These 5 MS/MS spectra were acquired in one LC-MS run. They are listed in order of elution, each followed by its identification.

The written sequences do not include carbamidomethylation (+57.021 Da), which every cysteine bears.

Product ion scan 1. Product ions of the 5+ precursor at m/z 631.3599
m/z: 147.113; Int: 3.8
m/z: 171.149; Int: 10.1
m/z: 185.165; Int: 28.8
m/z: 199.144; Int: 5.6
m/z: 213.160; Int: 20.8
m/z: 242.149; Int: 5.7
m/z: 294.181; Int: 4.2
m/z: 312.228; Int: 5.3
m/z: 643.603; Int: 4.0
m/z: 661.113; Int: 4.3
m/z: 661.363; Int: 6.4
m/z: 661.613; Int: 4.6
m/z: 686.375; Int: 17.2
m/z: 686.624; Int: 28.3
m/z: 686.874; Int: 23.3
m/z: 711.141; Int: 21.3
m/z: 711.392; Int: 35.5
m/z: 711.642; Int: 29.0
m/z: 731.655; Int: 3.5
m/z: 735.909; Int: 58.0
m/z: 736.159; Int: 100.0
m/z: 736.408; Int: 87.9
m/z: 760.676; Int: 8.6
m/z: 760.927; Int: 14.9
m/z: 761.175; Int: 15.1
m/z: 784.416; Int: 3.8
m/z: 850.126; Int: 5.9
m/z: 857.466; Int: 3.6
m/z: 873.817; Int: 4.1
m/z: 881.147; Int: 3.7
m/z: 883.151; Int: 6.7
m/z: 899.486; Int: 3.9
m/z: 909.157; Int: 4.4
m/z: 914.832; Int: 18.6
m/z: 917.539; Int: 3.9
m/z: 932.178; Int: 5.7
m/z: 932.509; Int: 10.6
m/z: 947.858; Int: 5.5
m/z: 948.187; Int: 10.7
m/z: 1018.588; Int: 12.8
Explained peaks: y1 147.113, a2 185.165, b2 213.160, y2 294.181, b3 312.228, y22(3+) 857.466, y23(3+) 881.147, y24(3+) 914.832, y25(3+) 947.858, y25(3+)+i 948.187
Possible peptides:
- IVVVTAGVRQQEGESRLNLVQRNVNVFK (confidence 90%)
Mods: none
Chemical formula: C137H234N44O41
Mass error: +1.7 ppm
Intensity explained: 16%

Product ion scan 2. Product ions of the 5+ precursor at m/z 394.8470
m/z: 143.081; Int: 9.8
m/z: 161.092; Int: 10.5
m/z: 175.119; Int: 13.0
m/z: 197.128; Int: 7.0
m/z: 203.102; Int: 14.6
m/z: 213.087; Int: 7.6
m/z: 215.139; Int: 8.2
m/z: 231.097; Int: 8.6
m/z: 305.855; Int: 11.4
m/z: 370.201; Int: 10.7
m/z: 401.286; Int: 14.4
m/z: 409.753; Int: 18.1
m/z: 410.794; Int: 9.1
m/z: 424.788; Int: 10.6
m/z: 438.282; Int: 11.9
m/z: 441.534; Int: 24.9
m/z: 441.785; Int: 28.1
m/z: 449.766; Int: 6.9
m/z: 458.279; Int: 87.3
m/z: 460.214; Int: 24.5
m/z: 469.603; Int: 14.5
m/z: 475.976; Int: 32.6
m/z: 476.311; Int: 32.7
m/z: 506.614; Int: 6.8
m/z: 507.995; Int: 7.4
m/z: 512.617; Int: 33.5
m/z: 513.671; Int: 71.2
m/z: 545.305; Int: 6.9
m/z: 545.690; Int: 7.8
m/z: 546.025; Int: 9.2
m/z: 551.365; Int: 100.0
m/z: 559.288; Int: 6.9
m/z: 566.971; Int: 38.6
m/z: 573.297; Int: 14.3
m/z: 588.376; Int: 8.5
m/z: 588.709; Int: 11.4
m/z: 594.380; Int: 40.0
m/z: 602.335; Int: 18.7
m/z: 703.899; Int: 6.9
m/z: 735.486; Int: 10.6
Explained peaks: a2 161.092, y1 175.119, int(TE-CO) 203.102, int(TE-H2O) 213.087, int(TE) 231.097, y7(3+) 305.855, y6(2+) 409.753, y10(3+) 438.282, y7-NH3(2+) 449.766, y7(2+) 458.279, y11(3+) 475.976, y11(3+)+i 476.311, y12(3+) 513.671, y13(3+) 551.365, y14(3+) 594.380
Possible peptides:
- STELLIRKLPFQRLVR via the M+1 peak (confidence 90%)
Mods: none
Chemical formula: C90H157N27O22
Intensity explained: 57%

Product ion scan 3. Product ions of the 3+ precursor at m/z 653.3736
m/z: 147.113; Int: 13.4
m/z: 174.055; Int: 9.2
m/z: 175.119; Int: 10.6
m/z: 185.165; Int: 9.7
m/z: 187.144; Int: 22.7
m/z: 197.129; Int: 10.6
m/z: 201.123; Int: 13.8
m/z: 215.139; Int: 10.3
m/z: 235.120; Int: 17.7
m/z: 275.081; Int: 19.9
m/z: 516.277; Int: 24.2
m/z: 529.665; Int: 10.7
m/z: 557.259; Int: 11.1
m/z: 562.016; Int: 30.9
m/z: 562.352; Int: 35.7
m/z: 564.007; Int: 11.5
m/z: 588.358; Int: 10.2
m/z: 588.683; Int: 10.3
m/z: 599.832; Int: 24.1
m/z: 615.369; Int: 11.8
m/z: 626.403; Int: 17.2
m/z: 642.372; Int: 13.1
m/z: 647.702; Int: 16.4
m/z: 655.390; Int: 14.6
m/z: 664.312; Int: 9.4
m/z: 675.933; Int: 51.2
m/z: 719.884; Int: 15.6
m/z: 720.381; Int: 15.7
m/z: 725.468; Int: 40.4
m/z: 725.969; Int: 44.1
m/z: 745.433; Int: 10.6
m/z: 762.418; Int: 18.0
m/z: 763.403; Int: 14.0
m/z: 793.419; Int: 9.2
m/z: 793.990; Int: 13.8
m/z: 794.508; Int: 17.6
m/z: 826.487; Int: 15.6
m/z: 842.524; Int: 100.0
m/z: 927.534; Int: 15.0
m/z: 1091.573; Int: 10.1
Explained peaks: y1 175.119, b2 275.081, y15(3+) 529.665, y16(3+) 562.016, y16(3+)+i 562.352, y12(2+) 626.403, precursor-NH3(3+) 647.702, y13(2+) 675.933, y14(2+) 725.468, y14(2+)+i 725.969, y15(2+) 793.990, y16(2+) 842.524
Possible peptides:
- NCPHVVVGTPGRILALVR (confidence 90%)
Mods: only the fixed ones
Chemical formula: C86H148N28O22S
Mass error: -2.8 ppm
Intensity explained: 50%

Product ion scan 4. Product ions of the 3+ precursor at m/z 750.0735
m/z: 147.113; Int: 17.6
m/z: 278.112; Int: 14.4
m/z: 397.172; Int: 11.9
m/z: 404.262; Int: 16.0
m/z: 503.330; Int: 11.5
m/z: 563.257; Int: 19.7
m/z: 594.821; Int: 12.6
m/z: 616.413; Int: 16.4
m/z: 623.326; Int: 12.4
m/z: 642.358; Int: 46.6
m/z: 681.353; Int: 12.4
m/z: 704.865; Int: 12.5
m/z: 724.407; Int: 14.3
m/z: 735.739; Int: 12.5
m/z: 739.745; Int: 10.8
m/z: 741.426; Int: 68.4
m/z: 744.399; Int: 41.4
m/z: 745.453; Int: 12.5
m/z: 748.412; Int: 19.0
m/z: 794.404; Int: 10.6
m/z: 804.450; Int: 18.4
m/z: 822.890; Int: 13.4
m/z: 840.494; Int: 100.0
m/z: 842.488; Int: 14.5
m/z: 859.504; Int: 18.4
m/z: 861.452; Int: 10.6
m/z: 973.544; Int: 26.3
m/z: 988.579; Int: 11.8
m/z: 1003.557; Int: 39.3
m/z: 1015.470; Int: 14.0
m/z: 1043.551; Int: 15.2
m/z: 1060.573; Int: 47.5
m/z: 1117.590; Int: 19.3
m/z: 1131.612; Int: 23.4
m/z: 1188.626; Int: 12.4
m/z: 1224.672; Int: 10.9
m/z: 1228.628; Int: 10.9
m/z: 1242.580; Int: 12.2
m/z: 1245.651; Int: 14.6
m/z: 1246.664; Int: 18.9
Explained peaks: y1 147.113, int(YN) 278.112, y3 404.262, y4 503.330, b10(2+) 594.821, y5 616.413, y11(2+) 623.326, b5 642.358, y12(2+) 704.865, b6-NH3 724.407, b6 741.426, precursor-NH3(3+) 744.399, y6 745.453, b7 840.494, y7 859.504, y15(2+) 861.452, y8 973.544, b8 1003.557, y9-NH3 1043.551, y9 1060.573, b9 1117.590, y10 1131.612, b10 1188.626, y11-NH3 1228.628, y11 1245.651, y11+i 1246.664
Possible peptides:
- (+43.01)-TRIIDVVYNASNNELVRTK (confidence 99%)
Mods: carbamylation on the N-terminus
Chemical formula: C96H162N30O32
Mass error: +0.7 ppm
Intensity explained: 77%

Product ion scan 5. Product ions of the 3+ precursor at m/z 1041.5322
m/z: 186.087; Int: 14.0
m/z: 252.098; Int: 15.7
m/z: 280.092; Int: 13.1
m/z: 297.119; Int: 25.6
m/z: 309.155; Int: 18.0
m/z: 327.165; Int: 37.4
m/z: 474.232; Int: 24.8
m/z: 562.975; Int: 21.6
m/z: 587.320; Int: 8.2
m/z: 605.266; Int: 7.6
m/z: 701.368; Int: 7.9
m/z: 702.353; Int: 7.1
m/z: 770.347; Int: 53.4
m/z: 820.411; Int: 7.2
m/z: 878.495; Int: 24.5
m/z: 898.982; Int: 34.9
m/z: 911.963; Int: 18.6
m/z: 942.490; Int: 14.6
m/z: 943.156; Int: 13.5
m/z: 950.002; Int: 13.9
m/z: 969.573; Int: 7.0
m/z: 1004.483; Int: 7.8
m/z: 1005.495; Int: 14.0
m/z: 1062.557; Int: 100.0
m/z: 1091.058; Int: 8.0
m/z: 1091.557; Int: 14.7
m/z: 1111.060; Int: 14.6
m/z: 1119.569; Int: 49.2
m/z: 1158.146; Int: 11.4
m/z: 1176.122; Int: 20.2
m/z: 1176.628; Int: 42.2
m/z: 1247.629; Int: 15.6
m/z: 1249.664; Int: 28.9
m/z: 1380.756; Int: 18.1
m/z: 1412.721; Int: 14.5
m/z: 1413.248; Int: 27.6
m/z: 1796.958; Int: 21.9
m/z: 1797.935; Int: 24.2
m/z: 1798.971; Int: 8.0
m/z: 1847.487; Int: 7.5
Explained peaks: int(AN) 186.087, int(QPT-H2O) 309.155, int(QPT) 327.165, int(PTQF) 474.232, int(PTQFI) 587.320, y7 878.495, y16(2+) 898.982, y19(2+) 1062.557, y20-NH3(2+) 1111.060, y20(2+) 1119.569, y21(2+) 1176.122, y21(2+)+i 1176.628, y22(2+) 1249.664, y12 1380.756, y25(2+) 1412.721, y16 1796.958
Possible peptides:
- (+42.01)-QQPTQFINPETPGYVGFANLPNQVHRK (confidence 90%)
Mods: acetylation on the N-terminus
Chemical formula: C141H212N40O41
Mass error: +0.4 ppm
Intensity explained: 56%

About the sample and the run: The sample comes from Homo sapiens. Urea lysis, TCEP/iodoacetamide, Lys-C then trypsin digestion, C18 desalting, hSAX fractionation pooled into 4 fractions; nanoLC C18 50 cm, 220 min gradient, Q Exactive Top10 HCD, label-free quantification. Sample details: strain: NB4; material: cells; medium: RPMI-1640; method: label-free nanoLC-MS/MS, Q Exactive, Top10 HCD. Digestion was done with trypsin. Fragmentation by HCD.